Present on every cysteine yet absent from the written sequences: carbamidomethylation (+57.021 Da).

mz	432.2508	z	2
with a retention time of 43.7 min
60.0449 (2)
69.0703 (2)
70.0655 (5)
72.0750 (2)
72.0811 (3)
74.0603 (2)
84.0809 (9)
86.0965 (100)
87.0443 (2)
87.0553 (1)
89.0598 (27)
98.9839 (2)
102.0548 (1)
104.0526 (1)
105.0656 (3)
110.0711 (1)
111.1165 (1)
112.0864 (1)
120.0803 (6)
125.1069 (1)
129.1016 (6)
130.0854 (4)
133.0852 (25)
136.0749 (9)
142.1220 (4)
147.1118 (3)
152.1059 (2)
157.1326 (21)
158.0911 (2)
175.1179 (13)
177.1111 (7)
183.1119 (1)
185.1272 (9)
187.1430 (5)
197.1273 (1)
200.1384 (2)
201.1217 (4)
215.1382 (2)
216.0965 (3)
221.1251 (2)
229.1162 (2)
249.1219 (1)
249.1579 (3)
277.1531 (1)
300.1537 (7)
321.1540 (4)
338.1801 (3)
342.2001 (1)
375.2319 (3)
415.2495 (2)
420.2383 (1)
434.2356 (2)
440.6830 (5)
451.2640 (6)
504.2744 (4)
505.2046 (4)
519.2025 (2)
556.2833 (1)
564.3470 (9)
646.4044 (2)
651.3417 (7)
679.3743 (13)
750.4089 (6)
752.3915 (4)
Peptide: LADILYR
Confidence: moderate
Not ruled out: LADLIYR - very low
Precursor neutral mass: 862.487 Da
Identified fragments (best match): 86.0965 is immonium L/I, 157.1326 is a2, 175.1179 is y1, 679.3743 is y5, 185.1272 is b2, 564.3470 is y4, 136.0749 is immonium Y, 300.1537 is b3, 451.2640 is y3, 750.4089 is y6, 321.1540 is y2-17, 201.1217 is DI-28 internal, 338.1801 is y2, 249.1579 is LY-28 internal, 158.0911 is y1-17, 229.1162 is DI internal, 434.2356 is y3-17, 112.0864 is immonium R-17, 342.2001 is DIL internal, 277.1531 is LY internal

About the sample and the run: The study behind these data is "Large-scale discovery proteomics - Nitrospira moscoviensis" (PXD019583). The sample under study is from Nitrospira moscoviensis. The sample: run type: fraction series; strain: M-1; genome: NZ_CP011801.1; material: cells; medium: NOB mineral salts medium with nitrite; setting: membrane bioreactor, steady state; extract: soluble protein fraction, high pH reversed-phase fractionated; fraction: high pH fraction 4. Enzymatic digestion was performed using trypsin. MS used: Q Exactive.